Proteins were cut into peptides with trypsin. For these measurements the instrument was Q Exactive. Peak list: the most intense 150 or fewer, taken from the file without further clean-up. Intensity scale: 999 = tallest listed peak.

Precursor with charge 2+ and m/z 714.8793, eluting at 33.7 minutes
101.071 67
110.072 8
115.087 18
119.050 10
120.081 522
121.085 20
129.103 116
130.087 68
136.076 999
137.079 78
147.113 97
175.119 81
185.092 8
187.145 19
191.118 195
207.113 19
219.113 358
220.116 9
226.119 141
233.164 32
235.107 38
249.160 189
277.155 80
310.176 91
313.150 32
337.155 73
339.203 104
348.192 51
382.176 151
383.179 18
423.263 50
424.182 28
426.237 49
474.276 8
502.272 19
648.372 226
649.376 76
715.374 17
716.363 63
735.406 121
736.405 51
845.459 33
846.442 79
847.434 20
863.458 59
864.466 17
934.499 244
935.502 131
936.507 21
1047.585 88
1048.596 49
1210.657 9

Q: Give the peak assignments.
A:
- 147.113: y1+ +K
- 310.176: y2+ +Y
- 423.263: y3+ +L
- 648.372: y5+ +PQ
- 735.406: y6+ +S
- 863.458: y7+ +Q
- 934.499: y8+ +A
- 1047.585: y9+ +L
- 1210.657: y10+ +Y
- 219.113: b2+ +FA
- 382.176: b3+ +Y
- 129.103: y1-H2O+
- 130.087: y1-NH3+
- 845.459: y7-H2O+
- 846.442: y7-NH3+
- 191.118: a2+
- 185.092: internal SP
- 207.113: internal AY-CO
- 226.119: internal PQ
- 235.107: internal AY
- 249.160: internal YL-CO
- 277.155: internal YL
- 313.150: internal QSP
- 339.203: internal PQL
- 348.192: internal AYL
- 426.237: internal SPQL
- 101.071: Imm-Q
- 120.081: Imm-F
- 136.076: Imm-Y
- 121.085: Imm-F M+1
- 137.079: Imm-Y M+1
- 220.116: b2+ M+1
- 383.179: b3+ M+1
- 649.376: y5+ M+1
- 736.405: y6+ M+1
- 864.466: y7+ M+1
- 935.502: y8+ M+1
- 936.507: y8+ M+2
- 1048.596: y9+ M+1

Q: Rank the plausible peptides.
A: FAYLAQSPQLYK - 99%

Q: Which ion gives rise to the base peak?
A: The ion Imm-Y gives the peak at m/z 136.076; it corresponds to the immonium ion of tyrosine.

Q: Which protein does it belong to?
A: aspartate--tRNA ligase (LMXM_29_0460, E9B0H1), residues 260 to 271.